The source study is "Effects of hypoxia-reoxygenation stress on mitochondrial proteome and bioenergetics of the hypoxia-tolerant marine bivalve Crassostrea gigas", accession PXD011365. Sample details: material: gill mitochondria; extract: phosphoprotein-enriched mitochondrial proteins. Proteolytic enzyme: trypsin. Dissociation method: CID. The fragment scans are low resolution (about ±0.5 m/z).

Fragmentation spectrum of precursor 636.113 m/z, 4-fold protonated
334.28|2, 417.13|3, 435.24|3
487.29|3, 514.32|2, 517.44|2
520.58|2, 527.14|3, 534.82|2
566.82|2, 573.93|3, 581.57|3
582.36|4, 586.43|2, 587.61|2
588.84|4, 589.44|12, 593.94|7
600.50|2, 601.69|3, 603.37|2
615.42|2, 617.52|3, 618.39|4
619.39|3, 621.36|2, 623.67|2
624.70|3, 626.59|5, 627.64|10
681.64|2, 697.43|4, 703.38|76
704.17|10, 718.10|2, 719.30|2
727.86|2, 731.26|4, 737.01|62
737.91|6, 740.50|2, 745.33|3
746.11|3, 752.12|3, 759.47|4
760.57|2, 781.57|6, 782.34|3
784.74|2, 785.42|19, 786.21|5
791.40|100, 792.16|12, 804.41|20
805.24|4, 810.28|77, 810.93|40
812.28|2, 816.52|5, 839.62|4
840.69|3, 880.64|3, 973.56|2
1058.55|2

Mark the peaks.
m/z 334.28: b3
m/z 435.24: b4
m/z 514.32: b5-H2O
m/z 627.64: y17-NH3^3 or b6-H2O
m/z 681.64: y12^2
m/z 703.38: y19^3
m/z 737.01: y20^3
m/z 791.40: y21^3
m/z 804.41: y22-H2O^3
m/z 810.28: y22^3
m/z 816.52: y15^2
m/z 880.64: y16^2

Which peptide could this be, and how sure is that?
* LGYTPLHQAAQQGHVQVINLLLK | 99%

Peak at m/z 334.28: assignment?
m/z 334.28, ion b3, the first 3 residues (LGY), charge 1+.

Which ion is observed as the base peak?
You are looking at y21^3 at m/z 791.40, which corresponds to the last 21 residues (YTPLHQAAQQGHVQVINLLLK), charge 3+.